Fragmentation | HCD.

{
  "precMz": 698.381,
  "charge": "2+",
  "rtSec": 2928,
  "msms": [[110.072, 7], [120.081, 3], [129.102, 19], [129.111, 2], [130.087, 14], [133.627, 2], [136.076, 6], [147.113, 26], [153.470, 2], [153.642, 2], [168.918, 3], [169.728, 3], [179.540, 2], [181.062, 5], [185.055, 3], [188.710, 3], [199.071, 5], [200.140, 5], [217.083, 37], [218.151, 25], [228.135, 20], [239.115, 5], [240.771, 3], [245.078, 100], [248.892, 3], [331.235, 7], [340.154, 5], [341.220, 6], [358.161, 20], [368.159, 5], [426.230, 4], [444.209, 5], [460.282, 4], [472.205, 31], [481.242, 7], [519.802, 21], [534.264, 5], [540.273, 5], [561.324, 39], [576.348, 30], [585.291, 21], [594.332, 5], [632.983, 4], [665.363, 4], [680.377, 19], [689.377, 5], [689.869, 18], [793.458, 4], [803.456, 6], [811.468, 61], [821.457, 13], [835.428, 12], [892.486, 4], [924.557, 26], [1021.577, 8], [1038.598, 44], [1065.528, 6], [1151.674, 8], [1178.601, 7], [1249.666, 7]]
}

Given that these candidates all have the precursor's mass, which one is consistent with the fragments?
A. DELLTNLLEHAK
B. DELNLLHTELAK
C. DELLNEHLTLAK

DELNLLHTELAK (B).

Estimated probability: 99%
What each peak is: {"Imm-H": 110.072, "y1-H2O": 129.102, "y1-NH3": 130.087, "y1": 147.113, "y2-H2O": 200.140, "a2": 217.083, "y2": 218.151, "internal-LN": 228.135, "internal-HT": 239.115, "b2": 245.078, "y3": 331.235, "b3-H2O": 340.154, "internal-LNL": 341.220, "b3": 358.161, "internal-HTE": 368.159, "a4": 444.209, "y4": 460.282, "b4": 472.205, "internal-LHTE": 481.242, "y9++": 519.802, "y5": 561.324, "y10++": 576.348, "b5": 585.291, "y6-H2O": 680.377, "precursor-H2O++": 689.377, "precursor-NH3++": 689.869, "y7-H2O": 793.458, "y7": 811.468, "b7": 835.428, "y8": 924.557, "y9-NH3": 1021.577, "y9": 1038.598, "b9": 1065.528, "y10": 1151.674, "b10": 1178.601, "b11": 1249.666}